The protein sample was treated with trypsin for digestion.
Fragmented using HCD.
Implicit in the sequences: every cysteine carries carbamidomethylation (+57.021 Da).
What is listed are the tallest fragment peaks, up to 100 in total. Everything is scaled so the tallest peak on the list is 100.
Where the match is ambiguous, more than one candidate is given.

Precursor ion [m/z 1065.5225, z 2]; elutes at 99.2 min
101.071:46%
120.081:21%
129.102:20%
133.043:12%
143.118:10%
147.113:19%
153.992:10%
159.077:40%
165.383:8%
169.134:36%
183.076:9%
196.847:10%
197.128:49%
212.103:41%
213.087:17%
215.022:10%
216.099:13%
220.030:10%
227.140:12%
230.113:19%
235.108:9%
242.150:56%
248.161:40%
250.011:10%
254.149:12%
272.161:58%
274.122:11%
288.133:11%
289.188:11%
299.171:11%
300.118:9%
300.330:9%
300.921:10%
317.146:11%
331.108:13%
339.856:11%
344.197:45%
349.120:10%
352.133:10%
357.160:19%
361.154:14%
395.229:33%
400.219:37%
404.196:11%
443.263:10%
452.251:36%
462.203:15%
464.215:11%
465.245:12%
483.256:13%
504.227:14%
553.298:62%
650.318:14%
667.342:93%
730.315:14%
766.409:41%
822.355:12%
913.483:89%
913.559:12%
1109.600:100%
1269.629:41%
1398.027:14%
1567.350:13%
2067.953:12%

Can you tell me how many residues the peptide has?
Its length is 19 residues.

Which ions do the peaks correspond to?
147.11 y1, 248.16 y2, 395.23 y3, 452.25 y4, 553.30 y5, 667.34 y6, 766.41 y7, 913.48 y8, 1109.60 y10, 1269.63 y11, 159.08 b2, 272.16 b3, 400.22 b4, 129.10 y1-H2O, 650.32 y6-NH3, 254.15 b3-H2O, 483.26 b5-H2O, 730.32 b7-H2O, 169.13 internal PV-CO, 197.13 internal PV, 212.10 internal QT-H2O, 216.10 internal NT, 230.11 internal QT, 242.15 internal IQ, 274.12 internal CL, 299.17 internal GIQ, 317.15 internal QTS, 331.11 internal TSC-H2O, 344.20 internal PVF, 349.12 internal TSC, 357.16 internal CPV, 361.15 internal SCL, 443.26 internal PVFV, 462.20 internal TSCL, 504.23 internal CPVF, 101.07 imm(Q), 120.08 imm(F), 133.04 imm(C(cam))

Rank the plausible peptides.
1) TGIQTSCLCPVFVNTGFTK (0.99)

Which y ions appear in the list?
y1, y2, y3, y4, y5, y6, y7, y8, y10 and y11.

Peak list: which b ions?
b2, b3 and b4.